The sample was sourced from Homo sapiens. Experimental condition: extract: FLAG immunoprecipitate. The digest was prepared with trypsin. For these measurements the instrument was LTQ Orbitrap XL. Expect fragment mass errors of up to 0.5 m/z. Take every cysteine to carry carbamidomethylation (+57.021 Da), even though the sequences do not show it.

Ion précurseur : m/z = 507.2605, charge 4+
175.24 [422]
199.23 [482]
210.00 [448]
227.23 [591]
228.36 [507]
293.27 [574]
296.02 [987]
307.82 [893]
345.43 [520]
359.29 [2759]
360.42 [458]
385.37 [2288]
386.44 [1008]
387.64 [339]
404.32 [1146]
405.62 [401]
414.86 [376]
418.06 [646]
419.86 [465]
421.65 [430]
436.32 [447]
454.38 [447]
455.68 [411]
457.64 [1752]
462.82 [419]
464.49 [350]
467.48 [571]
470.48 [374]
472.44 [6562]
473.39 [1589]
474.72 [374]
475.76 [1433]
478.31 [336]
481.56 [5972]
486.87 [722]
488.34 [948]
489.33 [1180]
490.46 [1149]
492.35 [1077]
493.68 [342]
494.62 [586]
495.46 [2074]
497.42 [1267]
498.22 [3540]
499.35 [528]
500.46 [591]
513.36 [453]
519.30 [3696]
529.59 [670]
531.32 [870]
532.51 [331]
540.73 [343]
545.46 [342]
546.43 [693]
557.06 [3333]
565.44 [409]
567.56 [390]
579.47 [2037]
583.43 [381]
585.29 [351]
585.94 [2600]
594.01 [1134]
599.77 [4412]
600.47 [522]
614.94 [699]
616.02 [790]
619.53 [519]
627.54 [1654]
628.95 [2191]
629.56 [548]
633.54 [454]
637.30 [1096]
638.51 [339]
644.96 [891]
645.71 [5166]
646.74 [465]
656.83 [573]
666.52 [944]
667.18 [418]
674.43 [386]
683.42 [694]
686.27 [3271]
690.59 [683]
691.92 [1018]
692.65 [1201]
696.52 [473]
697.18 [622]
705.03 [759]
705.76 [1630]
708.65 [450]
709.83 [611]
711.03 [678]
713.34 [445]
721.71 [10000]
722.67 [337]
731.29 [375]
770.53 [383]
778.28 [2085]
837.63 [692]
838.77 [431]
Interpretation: RSGQGFHGNSEVNAILSPR - 0.98
Elemental formula: C85H136N30O28 | Theoretical neutral mass: 2025.0140 Da | Cleavages seen: 7 of 18 | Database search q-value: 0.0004 | Protein: Pumilio homolog 2 (PUM2, Q8TB72) | Protein's organism: Homo sapiens | Observed mass: 2025.013 Da | Order not shown by the fragments: R1-E11, V12-N13
Assigned peaks:
* 175.24 = y1 +R
* 359.29 = y3 +SP
* 472.44 = y4 +L
* 585.29 = y5 +I
* 579.47 = b11++
* 686.27 = b13++ +VN
* 721.71 = b14++ +A
* 481.56 = b14+++
* 778.28 = b15++ +I
* 519.30 = b15+++
* 557.06 = b16+++ +L
* 585.94 = b17+++ +S
* 628.95 = b12++ or y12++
* 360.42 = y3 isotope
* 473.39 = y4 isotope